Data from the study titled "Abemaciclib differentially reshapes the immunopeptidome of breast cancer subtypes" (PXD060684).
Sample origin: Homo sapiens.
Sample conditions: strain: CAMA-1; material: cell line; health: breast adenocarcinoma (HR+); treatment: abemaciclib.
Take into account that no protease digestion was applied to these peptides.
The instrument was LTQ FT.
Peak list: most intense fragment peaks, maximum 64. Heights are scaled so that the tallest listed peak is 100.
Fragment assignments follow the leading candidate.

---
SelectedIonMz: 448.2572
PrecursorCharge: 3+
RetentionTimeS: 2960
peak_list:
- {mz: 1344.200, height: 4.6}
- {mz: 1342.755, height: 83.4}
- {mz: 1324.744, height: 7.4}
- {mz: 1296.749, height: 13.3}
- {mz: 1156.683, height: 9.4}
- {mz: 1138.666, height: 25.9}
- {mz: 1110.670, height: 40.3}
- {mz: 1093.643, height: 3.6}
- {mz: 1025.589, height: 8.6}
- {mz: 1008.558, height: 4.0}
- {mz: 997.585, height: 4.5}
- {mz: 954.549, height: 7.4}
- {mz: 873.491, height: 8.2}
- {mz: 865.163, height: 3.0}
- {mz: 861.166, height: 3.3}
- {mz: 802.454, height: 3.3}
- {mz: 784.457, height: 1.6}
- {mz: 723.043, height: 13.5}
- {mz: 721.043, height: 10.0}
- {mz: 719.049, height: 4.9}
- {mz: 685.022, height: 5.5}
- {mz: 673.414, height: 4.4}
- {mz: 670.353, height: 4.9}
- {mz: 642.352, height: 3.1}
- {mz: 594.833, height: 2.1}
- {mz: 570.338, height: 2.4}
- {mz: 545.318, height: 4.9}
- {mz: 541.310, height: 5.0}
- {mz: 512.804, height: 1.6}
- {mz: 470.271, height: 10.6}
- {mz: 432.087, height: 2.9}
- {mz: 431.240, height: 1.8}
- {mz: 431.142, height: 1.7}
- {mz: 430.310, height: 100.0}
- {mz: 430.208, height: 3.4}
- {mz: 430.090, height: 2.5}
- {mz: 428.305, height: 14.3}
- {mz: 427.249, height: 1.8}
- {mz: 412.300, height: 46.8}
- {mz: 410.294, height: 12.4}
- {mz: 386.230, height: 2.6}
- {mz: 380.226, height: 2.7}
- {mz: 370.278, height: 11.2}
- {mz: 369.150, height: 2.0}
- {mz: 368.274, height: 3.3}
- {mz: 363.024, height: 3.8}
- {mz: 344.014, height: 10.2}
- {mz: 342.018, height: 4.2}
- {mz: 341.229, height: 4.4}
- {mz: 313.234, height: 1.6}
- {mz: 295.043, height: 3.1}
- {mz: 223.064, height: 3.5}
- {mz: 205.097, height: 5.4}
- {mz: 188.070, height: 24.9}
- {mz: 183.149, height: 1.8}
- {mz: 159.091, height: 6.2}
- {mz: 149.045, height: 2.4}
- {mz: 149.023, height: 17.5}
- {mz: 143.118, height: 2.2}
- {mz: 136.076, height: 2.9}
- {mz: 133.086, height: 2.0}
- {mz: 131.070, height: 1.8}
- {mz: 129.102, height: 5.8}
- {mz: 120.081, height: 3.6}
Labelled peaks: 205.097 y1; 545.318 y4; 673.414 y5; 802.454 y6; 873.491 y7; 341.229 b3; 470.271 b4; 541.310 b5; 670.353 b6; 954.549 b8; 1025.589 b9; 1138.666 b10; 1008.558 b9-NH3; 313.234 a3; 642.352 a6; 997.585 a9; 1110.670 a10; 1342.755 p; 159.091 imm W
Putative peptide: RALEAEKRALW
ID confidence: 99%
Close rivals: n/a
Modifications: none | Elemental formula: C60H99N19O16 | Theoretical neutral mass: 1341.7517 Da | Intensity explained: 38% | Backbone bonds with an ion: 8 of 10 | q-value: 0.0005 | From protein: Protein scribble homolog (SCRIB, Q14160) | Organism: Homo sapiens | Measured neutral mass: 1341.750 Da